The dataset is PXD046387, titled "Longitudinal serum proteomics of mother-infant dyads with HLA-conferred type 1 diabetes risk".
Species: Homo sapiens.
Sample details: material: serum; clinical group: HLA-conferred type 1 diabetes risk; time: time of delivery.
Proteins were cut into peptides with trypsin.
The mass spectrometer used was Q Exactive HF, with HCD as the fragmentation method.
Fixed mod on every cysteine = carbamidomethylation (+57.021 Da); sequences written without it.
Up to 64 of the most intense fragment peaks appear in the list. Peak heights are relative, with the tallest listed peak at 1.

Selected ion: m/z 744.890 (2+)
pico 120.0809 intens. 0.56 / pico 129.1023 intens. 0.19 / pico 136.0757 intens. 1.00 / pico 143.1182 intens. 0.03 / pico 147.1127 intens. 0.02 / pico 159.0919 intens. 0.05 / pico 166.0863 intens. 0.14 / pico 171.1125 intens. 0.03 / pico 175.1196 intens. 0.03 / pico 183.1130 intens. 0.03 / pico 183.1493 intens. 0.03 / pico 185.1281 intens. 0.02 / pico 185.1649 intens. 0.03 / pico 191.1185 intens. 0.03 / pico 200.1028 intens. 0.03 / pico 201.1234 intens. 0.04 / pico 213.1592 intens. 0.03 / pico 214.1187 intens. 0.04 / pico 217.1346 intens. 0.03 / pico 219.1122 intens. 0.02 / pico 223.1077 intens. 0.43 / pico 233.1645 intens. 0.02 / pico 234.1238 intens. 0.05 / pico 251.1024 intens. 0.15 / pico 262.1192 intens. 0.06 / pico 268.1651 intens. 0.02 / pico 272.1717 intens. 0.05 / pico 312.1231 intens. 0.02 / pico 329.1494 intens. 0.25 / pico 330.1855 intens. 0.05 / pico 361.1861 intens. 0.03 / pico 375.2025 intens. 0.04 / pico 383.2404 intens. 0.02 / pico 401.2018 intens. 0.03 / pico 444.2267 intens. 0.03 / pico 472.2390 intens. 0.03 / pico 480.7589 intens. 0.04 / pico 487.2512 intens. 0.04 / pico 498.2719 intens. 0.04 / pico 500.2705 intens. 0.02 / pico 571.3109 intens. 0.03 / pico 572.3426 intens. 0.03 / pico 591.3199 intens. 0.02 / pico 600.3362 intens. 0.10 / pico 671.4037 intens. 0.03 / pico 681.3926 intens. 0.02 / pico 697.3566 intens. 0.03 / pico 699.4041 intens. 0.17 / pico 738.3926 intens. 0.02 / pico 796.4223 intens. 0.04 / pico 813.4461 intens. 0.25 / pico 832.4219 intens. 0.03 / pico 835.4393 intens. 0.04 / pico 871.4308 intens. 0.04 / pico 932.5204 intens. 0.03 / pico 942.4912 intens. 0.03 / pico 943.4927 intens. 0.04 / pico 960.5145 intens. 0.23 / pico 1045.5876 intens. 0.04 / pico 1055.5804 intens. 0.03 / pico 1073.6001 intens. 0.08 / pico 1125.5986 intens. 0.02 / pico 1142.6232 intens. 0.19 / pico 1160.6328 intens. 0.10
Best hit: KAGTELVNFLSYF
Match probability: 99%
Runners-up: none in contention
Monoisotopic mass: 1487.7660 Da
Explained intensity: 79%
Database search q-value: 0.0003
Protein's organism: Homo sapiens
Neutral mass: 1487.765 Da
Stretches of unproven order: K1-E5
Labelled peaks:
120.0809 → immonium F
136.0757 → immonium Y
166.0863 → y1
183.1130 → b2-NH3
185.1649 → internal-LV-CO
201.1234 → internal-LS
213.1592 → internal-LV
214.1187 → internal-VN
223.1077 → internal-SY-CO
234.1238 → internal-NF-CO
251.1024 → internal-SY
262.1192 → internal-NF
329.1494 → y2
361.1861 → internal-VNF
375.2025 → internal-NFL
401.2018 → internal-GTEL
480.7589 → b9++
487.2512 → b5
572.3426 → a6
600.3362 → b6
681.3926 → b7-H2O
699.4041 → b7
796.4223 → b8-NH3
813.4461 → b8
871.4308 → y7-H2O
932.5204 → a9
943.4927 → b9-NH3
960.5145 → b9
1055.5804 → b10-H2O
1073.6001 → b10
1142.6232 → b11-H2O
1160.6328 → b11